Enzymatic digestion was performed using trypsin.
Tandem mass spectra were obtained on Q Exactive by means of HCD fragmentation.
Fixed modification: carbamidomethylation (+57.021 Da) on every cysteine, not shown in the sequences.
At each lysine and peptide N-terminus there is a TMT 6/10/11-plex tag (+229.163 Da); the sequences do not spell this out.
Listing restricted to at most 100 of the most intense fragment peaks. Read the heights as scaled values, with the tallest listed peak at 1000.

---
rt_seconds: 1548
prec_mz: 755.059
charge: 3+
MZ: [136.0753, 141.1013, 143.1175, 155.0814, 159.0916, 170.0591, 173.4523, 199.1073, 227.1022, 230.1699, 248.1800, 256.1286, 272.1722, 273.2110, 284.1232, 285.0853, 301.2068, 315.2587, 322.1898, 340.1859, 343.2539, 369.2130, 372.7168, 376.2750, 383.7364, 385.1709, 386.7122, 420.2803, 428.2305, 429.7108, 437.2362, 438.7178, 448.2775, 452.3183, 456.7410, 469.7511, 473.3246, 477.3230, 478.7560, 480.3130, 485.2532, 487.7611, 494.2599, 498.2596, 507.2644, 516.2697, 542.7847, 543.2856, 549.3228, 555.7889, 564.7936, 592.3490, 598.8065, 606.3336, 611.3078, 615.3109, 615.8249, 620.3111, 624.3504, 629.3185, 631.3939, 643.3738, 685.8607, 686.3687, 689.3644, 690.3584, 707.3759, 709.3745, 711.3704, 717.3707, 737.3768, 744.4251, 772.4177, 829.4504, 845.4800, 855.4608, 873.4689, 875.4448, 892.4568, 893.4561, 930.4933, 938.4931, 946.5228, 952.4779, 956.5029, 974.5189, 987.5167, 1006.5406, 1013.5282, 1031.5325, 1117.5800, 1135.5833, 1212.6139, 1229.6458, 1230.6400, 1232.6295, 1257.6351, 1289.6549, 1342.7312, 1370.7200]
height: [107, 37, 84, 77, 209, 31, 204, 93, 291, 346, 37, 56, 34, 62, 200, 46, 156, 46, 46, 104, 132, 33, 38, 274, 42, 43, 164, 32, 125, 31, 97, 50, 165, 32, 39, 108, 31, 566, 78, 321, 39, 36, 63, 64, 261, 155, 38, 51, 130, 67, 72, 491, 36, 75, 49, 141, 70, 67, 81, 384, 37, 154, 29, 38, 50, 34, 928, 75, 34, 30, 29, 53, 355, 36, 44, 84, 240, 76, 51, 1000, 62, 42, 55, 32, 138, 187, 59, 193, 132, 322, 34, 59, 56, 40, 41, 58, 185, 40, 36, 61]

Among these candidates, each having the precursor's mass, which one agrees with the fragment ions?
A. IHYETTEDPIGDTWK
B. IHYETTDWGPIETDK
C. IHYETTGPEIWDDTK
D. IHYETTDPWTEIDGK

IHYETTGPEIWDDTK, candidate C.

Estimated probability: 99%
Interpreted peaks:
mz,ion
136.0753,immonium Y
155.0814,GP internal
159.0916,immonium W
199.1073,PE-28 internal
227.1022,PE internal
230.1699,intact tag
256.1286,TGP internal
284.1232,GPE internal
315.2587,a1
322.1898,b3^2
340.1859,PEI internal
343.2539,b1
376.2750,y1
385.1709,TGPE internal
386.7122,b4^2
428.2305,b5-18^2
437.2362,b5^2
438.7178,y5-17^2
452.3183,a2
477.3230,y2
478.7560,b6-18^2
480.3130,b2
487.7611,b6^2
507.2644,b7-18^2
516.2697,b7^2
555.7889,b8-18^2
564.7936,b8^2
592.3490,y3
620.3111,b9-18^2
629.3185,b9^2
643.3738,b3
685.8607,b10^2
686.3687,b10^2 isotope
689.3644,y4-18
707.3759,y4
737.3768,y11-18^2
744.4251,a4
772.4177,b4
855.4608,b5-18
873.4689,b5
875.4448,y5-18
893.4561,y5
946.5228,a6
956.5029,b6-18
974.5189,b6
1006.5406,y6
1013.5282,b7-18
1031.5325,b7
1117.5800,y7-18
1135.5833,y7
1232.6295,y8
1257.6351,b9
1289.6549,y9
1370.7200,b10